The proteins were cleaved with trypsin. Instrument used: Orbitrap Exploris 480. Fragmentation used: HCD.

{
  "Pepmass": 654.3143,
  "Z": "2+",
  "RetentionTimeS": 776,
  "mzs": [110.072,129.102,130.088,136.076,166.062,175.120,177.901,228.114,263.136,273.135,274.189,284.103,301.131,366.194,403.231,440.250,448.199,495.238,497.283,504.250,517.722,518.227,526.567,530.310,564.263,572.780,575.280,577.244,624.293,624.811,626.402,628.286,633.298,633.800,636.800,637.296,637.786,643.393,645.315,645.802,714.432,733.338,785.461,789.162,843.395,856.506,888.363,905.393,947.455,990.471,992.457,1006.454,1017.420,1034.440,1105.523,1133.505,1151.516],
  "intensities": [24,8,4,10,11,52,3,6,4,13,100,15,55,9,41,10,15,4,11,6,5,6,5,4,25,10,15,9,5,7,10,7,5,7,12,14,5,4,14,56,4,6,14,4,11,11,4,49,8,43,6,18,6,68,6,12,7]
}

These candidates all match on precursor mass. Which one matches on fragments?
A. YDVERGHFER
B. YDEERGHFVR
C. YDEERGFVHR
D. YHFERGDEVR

Answer D: YHFERGDEVR. Number of matched b and y ions: 4 for A, 6 for B, 3 for C and 15 for D.

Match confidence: 99%
Ion assignments: y1 +R 175.12, y2 +V 274.19, y3 +E 403.23, y5 +GD 575.28, y6^2+ +R 366.19, y8^2+ +FE 504.25, y9^2+ +H 572.78, b2 +YH 301.13, b3 +F 448.20, b4 +E 577.24, b5 +R 733.34, b7 +GD 905.39, b8 +E 1034.44, b8^2+ 517.72, b9 +V 1133.51, y7-17 843.40, y8-17 990.47, y9-17^2+ 564.26, b7-17 888.36, a2 273.14, parent-17^2+ 645.80, imm(H) 110.07, imm(Y) 136.08, b8^2+ M+1 518.23
Probable second peptide in the scan: EGQHAAAIAANVR, 2+, precursor 654.34. Ions: y5 530.31, y6 643.39, y7 714.43, y8 785.46, y9 856.51